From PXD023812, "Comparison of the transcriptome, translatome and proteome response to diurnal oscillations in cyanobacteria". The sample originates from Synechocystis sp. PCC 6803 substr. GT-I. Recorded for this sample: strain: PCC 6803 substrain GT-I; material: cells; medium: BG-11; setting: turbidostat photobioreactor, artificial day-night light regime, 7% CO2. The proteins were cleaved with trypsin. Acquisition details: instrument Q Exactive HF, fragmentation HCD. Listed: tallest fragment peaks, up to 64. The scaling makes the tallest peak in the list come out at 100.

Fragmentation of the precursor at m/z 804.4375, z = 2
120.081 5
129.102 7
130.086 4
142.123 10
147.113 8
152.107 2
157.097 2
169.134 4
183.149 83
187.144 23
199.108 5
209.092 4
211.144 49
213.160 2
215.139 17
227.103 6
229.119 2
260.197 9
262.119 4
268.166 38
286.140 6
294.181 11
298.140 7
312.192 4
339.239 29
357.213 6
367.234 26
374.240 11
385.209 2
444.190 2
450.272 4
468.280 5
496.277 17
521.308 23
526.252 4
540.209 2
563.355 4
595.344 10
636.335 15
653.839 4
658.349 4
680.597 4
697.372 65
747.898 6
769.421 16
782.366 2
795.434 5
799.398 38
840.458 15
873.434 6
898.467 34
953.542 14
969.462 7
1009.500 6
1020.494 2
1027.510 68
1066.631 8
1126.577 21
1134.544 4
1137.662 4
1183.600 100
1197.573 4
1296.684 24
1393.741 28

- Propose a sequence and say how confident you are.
  LTPLGVEVYDFNLK
Reliability: 99%

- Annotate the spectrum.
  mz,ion
147.113,y1
260.197,y2
374.240,y3
521.308,y4
636.335,y5
799.398,y6
898.467,y7
1027.510,y8
1126.577,y9
1183.600,y10
1296.684,y11
1393.741,y12
697.372,y12²⁺
747.898,y13²⁺
215.139,b2
312.192,b3
129.102,y1-H2O
130.086,y1-NH3
357.213,y3-NH3
782.366,y6-NH3
1009.500,y8-H2O
294.181,b3-H2O
563.355,b6-H2O
187.144,a2
795.434,prec-H2O²⁺
183.149,int PL-CO
199.108,int TP
211.144,int PL
229.119,int VE
262.119,int FN
268.166,int PLG
367.234,int PLGV
385.209,int GVEV
496.277,int PLGVE
540.209,int YDFN
595.344,int PLGVEV
120.081,immonium F
Looks chimeric with: VGEWALLAPESIAPR, charge 2, m/z 804.94; its peaks: b2 157.097, b3 286.140, b7 769.421, b8 840.458, y9 953.542, y10 1066.631, y11 1137.662